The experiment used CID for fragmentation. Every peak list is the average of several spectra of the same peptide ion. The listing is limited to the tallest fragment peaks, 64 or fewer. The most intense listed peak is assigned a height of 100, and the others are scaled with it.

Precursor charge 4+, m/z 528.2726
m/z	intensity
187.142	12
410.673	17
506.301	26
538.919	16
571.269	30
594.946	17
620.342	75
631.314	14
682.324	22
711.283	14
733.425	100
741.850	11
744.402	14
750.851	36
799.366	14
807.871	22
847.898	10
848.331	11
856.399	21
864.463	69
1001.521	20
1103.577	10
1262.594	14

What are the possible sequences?
TLIAPNHTC[Carbamidomethyl]THMLNFALR (prob. 99%)

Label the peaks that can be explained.
mz,ion
733.425,y6
620.342,y5
864.463,y7
750.851,y12^2+
571.269,y14^3+
506.301,y4
682.324,y11^2+
807.871,y13^2+
856.399,y14^2+
1001.521,y8
594.946,y15^3+
538.919,y13^3+
799.366,y13-NH3^2+
1262.594,y10
711.283,int(PNHTC[Carbamidomethyl]T)
187.142,a2
741.850,y12-H2O^2+